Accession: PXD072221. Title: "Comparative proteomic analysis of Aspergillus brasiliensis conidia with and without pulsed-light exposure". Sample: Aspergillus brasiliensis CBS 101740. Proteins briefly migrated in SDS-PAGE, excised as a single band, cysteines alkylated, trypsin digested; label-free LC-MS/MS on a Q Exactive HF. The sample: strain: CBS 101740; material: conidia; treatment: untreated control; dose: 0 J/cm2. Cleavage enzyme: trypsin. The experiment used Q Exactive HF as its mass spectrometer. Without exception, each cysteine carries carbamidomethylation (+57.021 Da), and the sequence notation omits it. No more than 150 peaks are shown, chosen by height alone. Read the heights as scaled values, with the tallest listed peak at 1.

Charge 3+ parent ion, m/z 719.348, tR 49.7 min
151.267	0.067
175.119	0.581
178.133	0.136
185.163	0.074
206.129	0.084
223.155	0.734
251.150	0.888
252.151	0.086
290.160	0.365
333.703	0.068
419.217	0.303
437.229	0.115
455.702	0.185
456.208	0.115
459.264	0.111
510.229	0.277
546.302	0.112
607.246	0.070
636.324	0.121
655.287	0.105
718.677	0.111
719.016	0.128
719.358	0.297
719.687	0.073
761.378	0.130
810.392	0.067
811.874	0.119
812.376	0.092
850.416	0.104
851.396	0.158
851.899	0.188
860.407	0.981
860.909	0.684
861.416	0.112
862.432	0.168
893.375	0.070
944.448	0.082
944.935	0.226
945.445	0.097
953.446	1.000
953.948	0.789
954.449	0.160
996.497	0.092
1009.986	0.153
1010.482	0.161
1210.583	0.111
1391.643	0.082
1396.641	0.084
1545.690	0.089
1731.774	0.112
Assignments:
ion	m/z
y1 +R	175.119
y4 +GYD	510.229
y7^2 +ERD	455.702
y13^2	811.874
y14^2 +P	860.407
y15^2 +W	953.446
y16^2 +L	1009.986
b2 +HL	251.150
b3 +W	437.229
y5-H2O	607.246
y7-NH3	893.375
y14-H2O^2	851.396
y14-NH3^2	851.899
y15-H2O^2	944.448
y15-NH3^2	944.935
b3-H2O	419.217
a2	223.155
b2+i	252.151
y13^2+i	812.376
y14^2+i	860.909
y14^2+2i	861.416
y15^2+i	953.948
y15^2+2i	954.449
y16^2+i	1010.482
Proposed sequence: HLWPTLVHFDERDGYDR (confidence 99%)
Modifications: none
Molecular formula: C98H138N28O28
Intensity explained: 73%
Bond coverage: 7 of 16
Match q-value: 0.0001
Source protein: Nephrocystin 3-like N-terminal domain-containing protein (ASPBRDRAFT_162737, A0A1L9U5M6)
Position in protein: 1305-1321
Neutral mass: 2155.022 Da
Residues whose order the peaks leave open: T5-D10, E11-D13, G14-D16